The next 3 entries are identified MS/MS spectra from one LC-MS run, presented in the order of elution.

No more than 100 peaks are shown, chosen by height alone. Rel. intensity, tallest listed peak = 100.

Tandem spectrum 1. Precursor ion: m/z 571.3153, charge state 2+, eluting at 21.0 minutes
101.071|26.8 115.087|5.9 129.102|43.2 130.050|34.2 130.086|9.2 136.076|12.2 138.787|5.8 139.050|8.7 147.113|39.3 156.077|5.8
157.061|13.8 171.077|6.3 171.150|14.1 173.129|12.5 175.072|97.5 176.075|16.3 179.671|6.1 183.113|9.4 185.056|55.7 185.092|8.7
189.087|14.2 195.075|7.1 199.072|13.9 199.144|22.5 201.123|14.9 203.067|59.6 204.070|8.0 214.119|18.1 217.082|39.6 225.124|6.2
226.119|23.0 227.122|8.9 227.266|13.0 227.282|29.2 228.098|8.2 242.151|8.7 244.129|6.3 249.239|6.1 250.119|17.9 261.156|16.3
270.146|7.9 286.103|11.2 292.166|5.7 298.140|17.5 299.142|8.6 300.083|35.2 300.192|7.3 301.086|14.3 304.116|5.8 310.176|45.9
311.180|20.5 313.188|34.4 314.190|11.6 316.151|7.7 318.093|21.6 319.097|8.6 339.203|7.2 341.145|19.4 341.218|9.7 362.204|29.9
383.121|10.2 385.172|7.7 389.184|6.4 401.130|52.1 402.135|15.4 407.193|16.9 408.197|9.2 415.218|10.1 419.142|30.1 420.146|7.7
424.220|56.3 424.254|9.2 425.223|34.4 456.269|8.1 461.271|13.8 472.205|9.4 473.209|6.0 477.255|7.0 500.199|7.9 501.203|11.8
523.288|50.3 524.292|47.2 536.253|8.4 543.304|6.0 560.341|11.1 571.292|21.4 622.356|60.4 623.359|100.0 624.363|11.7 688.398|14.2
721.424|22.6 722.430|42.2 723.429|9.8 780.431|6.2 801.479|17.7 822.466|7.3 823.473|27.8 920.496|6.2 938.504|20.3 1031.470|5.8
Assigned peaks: 101.071 imm. Q, 129.102 y1-H2O, 130.086 y1-NH3, 147.113 y1, 185.092 a2, 195.075 b2-H2O, 244.129 y2-NH3, 261.156 y2, 341.145 b3, 362.204 y3, 456.269 y8-H2O^2, 461.271 y4, 560.341 y5, 688.398 y6, 780.431 b7, 801.479 y7
Top candidate: DPQLQVVTNK (90%)
Apparently also in the isolation window: DSDTVVVNYK, charge 2, m/z 570.28; its peaks: 203.067 b2, 310.176 y2, 318.093 b3, 419.142 b4, 424.220 y3, 523.288 y4, 622.356 y5, 721.424 y6

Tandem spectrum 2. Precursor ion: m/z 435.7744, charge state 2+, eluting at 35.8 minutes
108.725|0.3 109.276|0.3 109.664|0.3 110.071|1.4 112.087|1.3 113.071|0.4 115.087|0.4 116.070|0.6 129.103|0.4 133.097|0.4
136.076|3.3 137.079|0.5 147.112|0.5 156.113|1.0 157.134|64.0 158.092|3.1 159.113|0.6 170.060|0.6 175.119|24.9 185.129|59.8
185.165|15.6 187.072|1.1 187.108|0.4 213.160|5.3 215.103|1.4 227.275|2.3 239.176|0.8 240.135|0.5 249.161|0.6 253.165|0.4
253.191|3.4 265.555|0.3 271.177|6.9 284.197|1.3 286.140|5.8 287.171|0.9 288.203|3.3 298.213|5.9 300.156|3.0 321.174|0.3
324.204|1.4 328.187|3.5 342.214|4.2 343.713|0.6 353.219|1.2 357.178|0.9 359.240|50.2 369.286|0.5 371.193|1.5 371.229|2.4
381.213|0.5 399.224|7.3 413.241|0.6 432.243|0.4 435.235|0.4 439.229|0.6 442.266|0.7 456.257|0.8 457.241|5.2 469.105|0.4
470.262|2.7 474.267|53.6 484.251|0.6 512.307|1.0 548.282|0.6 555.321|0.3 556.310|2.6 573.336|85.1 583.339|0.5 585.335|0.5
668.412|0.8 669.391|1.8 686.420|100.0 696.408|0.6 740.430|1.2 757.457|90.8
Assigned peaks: 112.087 imm. R-NH3, 157.134 a2, 158.092 y1-NH3, 175.119 y1, 185.129 b2, 185.165 int. IV-CO, 187.072 int. DA, 187.108 int. VD-CO, 213.160 int. IV, 215.103 int. VD, 271.177 y2-NH3, 284.197 int. AIV, 286.140 int. VDA, 287.171 y5^2, 288.203 y2, 298.213 b3, 300.156 int. DAI, 328.187 int. IVD, 342.214 y3-NH3, 343.713 y6^2, 359.240 y3, 399.224 int. AIVD, 456.257 y4-H2O, 457.241 y4-NH3, 474.267 y4, 512.307 b5, 555.321 y5-H2O, 556.310 y5-NH3, 573.336 y5, 668.412 y6-H2O, 669.391 y6-NH3, 686.420 y6, 740.430 y7-NH3, 757.457 y7
Top candidate: IAIVDAIR (98%)

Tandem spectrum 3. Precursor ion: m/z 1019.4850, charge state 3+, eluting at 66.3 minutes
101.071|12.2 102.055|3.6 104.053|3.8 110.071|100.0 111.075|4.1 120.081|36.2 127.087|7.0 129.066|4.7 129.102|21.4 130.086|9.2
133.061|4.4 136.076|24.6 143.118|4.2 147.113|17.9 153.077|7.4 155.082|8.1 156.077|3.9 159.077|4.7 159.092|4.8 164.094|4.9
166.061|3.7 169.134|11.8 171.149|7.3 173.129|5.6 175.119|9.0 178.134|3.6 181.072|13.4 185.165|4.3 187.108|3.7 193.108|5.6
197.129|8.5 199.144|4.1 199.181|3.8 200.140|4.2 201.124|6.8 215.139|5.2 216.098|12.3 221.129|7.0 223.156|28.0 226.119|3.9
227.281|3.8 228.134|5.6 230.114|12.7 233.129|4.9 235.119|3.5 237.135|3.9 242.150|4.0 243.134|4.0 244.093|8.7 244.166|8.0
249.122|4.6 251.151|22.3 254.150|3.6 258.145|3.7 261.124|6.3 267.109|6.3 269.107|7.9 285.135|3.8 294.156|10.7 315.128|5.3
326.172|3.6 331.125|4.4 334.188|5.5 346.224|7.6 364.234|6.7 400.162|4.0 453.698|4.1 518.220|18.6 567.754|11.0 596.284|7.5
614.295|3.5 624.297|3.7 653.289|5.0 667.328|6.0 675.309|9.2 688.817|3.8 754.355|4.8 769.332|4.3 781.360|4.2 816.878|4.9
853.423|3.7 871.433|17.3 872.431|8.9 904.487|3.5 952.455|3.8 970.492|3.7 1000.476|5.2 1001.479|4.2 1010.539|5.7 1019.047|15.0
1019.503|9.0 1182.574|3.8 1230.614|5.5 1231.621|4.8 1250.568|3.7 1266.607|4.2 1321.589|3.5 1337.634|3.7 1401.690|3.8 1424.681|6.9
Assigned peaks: 101.071 imm. Q, 102.055 imm. E, 104.053 imm. M, 110.071 imm. H, 111.075 imm. H iso1, 129.102 y1-H2O, 130.086 y1-NH3, 136.076 imm. Y, 147.113 y1, 230.114 int. ASA, 269.107 b2, 315.128 int. EGQ, 453.698 b9^2, 518.220 b10^2, 567.754 b11^2, 624.297 b12^2, 667.328 y5, 688.817 b13^2, 769.332 b8, 781.360 b15^2, 816.878 b16^2, 952.455 b19^2, 1266.607 y10, 1337.634 y11, 1424.681 y12
Top candidate: HMTADAAAHEVIEGQASALEELDDEYLK (90%)

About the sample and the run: The enzyme used for digestion was trypsin. Ion dissociation was performed by HCD.